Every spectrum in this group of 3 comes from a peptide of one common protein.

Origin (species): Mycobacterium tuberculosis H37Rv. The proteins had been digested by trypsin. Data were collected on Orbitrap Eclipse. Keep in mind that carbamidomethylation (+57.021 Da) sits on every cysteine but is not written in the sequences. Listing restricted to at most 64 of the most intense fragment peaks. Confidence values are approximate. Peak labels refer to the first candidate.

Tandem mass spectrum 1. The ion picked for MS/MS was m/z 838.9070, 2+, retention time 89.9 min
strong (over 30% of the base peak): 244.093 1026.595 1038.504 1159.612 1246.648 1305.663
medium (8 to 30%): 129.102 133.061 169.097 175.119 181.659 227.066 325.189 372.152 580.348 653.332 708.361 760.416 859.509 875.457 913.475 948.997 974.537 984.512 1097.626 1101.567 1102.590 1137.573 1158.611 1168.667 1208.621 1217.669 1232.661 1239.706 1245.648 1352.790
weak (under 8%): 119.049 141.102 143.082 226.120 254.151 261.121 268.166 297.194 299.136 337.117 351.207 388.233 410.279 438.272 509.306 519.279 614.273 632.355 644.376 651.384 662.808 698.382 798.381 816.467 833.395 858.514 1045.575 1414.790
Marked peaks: {"y1": 175.119, "y4": 388.233, "y6": 632.355, "y7": 760.416, "y9": 1038.504, "y10": 1137.573, "y11": 1208.621, "y12": 1305.663, "y12²⁺": 653.332, "b2": 244.093, "b3": 372.152, "y13-H2O²⁺": 708.361, "b2-NH3": 227.066, "int(PAV)": 268.166}
What it could be: {"DQQPAVYDQLMAAAR": "99%"}

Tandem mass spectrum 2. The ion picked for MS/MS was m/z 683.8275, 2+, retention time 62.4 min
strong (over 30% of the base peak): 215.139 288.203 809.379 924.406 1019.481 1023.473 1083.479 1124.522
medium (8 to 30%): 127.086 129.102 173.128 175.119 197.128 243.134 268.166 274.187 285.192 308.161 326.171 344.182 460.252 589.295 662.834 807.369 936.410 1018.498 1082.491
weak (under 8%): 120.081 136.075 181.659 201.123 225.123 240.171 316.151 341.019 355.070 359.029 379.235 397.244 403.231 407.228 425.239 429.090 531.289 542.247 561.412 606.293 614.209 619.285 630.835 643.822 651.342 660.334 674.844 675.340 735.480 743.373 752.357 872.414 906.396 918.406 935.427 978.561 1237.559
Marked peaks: {"y1": 175.119, "y2": 274.187, "y3": 403.231, "y4": 460.252, "y5": 589.295, "y6": 752.357, "y7": 809.379, "y8": 924.406, "y9": 1023.473, "y10": 1124.522, "b2": 243.134, "b3": 344.182, "y8-H2O": 906.396, "b2-H2O": 225.123, "b3-H2O": 326.171, "b4-H2O": 425.239, "a2": 215.139, "int(TV-CO)": 173.128, "int(TV)": 201.123, "int(TVD)": 316.151, "imm Y": 136.075}
What it could be: {"EITVDGYEGEVR": "99%"}

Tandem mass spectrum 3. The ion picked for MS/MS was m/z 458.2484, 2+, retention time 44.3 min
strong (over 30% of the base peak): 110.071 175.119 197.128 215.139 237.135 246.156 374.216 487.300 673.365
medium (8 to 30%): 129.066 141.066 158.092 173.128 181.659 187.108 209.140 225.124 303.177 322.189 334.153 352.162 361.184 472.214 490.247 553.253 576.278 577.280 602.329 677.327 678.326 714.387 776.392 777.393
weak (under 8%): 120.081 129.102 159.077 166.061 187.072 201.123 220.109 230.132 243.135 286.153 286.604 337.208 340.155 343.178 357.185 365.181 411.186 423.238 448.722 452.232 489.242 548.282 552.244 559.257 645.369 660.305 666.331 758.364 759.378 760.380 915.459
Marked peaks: {"y1": 175.119, "y2": 303.177, "y3": 374.216, "y4": 487.300, "y5": 602.329, "y6": 673.365, "b2": 243.135, "y1-NH3": 158.092, "y2-NH3": 286.153, "b2-H2O": 225.124, "b4-H2O": 411.186, "a2": 215.139}
What it could be: {"ELADIAQR": "99%"}
Probably mixed in: ELDVHVTSQDAR, 3+, precursor 457.23. Ions: y2 246.156, y3 361.184, y4 489.242, y5 576.278, y6 677.327, y7 776.392

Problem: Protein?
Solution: Probable pyruvate, phosphate dikinase PpdK (ppdK, O06579).

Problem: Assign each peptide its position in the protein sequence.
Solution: DQQPAVYDQLMAAAR (263-277), EITVDGYEGEVR (450-461), ELADIAQR (480-487).

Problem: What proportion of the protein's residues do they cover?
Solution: They account for 35 of the protein's 490 residues (7%).